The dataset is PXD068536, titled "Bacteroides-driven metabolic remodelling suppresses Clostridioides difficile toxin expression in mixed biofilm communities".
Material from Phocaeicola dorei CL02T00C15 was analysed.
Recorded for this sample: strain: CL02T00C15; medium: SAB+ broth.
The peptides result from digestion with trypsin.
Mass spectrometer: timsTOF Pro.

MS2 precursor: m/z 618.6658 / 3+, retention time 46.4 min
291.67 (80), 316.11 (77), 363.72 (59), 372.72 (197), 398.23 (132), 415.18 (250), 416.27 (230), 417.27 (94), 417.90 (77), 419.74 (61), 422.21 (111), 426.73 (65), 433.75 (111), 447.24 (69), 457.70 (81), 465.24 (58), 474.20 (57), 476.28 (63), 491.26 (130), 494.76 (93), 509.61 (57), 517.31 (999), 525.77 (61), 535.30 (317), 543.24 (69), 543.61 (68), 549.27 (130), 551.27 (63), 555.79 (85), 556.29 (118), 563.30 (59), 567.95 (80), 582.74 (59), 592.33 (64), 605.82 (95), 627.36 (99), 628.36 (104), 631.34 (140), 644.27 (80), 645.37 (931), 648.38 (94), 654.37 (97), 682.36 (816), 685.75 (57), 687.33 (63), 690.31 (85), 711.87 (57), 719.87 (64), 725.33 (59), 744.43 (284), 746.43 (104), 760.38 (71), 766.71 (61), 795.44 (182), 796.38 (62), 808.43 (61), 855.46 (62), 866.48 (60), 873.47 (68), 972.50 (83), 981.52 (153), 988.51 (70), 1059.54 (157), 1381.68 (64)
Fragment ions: 316.11: ADE internal, 363.72: y7-H2O++, 372.72: y7++, 398.23: b7++, 415.18: ADEV internal, 416.27: y4, 422.21: b4, 433.75: b8++, 491.26: b9++, 494.76: y9++, 517.31: y5, 535.30: b5, 555.79: b10++, 627.36: y6-H2O, 645.37: y6, 654.37: a6, 682.36: b6, 719.87: b13++, 744.43: y7, 795.44: b7, 855.46: y8-H2O, 866.48: b8, 873.47: y8, 981.52: b9, 988.51: y9, 1059.54: y10
Top candidate: AHNVLFIADEVQTGIAR [99%]
Modifications: none
Chemical formula: C82H132N24O25
Theoretical neutral mass: 1852.9795 Da
Precursor mass error: -2.1 ppm
Matched intensity: 67%
Bonds covered: 10 of 16
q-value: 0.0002
From protein: ornithine aminotransferase (rocD, A0A076IMV9)
Protein's organism: Phocaeicola dorei
Neutral mass: 1852.976 Da